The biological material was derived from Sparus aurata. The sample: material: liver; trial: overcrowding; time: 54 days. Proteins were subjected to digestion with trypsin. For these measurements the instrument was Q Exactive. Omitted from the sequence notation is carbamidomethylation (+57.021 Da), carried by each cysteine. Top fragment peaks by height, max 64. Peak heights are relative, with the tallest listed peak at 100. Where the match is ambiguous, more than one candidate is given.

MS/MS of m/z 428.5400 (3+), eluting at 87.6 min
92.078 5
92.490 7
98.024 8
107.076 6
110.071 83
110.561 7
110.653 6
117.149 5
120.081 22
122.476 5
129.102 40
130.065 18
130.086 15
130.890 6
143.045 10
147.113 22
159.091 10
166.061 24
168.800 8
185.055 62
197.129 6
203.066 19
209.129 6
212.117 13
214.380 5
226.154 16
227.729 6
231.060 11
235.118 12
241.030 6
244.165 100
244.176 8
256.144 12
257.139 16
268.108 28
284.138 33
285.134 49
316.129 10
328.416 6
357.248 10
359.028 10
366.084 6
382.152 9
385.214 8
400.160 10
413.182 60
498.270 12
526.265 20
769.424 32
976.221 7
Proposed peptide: DDFHPWEIPK 99%
Mods: none | Precursor mass error: -0.1 ppm | Intensity explained: 52% | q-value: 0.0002 | Protein: Ependymin-1-like (LOC115588969, A0A671XUL0) | Location: 99-108 | Species: Sparus aurata | Precursor neutral mass: 1282.598 Da
Annotated peaks:
92.078 5 unassigned
92.490 7 unassigned
98.024 8 unassigned
107.076 6 unassigned
110.071 83 Imm-H
110.561 7 unassigned
110.653 6 unassigned
117.149 5 unassigned
120.081 22 Imm-F
122.476 5 unassigned
129.102 40 y1-H2O
130.065 18 unassigned
130.086 15 y1-NH3
130.890 6 unassigned
143.045 10 unassigned
147.113 22 y1
159.091 10 Imm-W
166.061 24 unassigned
168.800 8 unassigned
185.055 62 unassigned
197.129 6 unassigned
203.066 19 a2
209.129 6 unassigned
212.117 13 unassigned
214.380 5 unassigned
226.154 16 y2-H2O
227.729 6 unassigned
231.060 11 b2
235.118 12 unassigned
241.030 6 unassigned
244.165 100 y2
244.176 8 unassigned
256.144 12 unassigned
257.139 16 unassigned
268.108 28 unassigned
284.138 33 unassigned
285.134 49 unassigned
316.129 10 unassigned
328.416 6 unassigned
357.248 10 y3
359.028 10 unassigned
366.084 6 unassigned
382.152 9 unassigned
385.214 8 y6++
400.160 10 internal DFH
413.182 60 internal PWE
498.270 12 unassigned
526.265 20 internal PWEI
769.424 32 y6
976.221 7 unassigned